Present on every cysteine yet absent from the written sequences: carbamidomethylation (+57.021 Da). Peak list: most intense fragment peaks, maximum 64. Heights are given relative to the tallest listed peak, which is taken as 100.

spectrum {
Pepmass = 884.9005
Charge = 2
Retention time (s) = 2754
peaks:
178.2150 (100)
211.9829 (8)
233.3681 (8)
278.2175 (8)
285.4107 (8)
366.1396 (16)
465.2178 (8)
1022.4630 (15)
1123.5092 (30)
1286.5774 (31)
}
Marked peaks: 1022.4630 y8, 1123.5092 y9, 1286.5774 y10, 366.1396 b4-18, 465.2178 b5-18
Possible sequences:
1. (-17.03)-QNGTVYTCSSDGK(+114.04)VR	60%
2. another sequence or form	40%

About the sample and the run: This one is from Homo sapiens. Sample details: strain: HEK293T; material: cells; genotype: mysterin RING finger mutant (H4014N) overexpression; extract: K-ε-GG ubiquitin remnant peptide enrichment. The digesting enzyme was trypsin. Tandem mass spectra were obtained on Orbitrap Fusion Lumos by means of HCD fragmentation.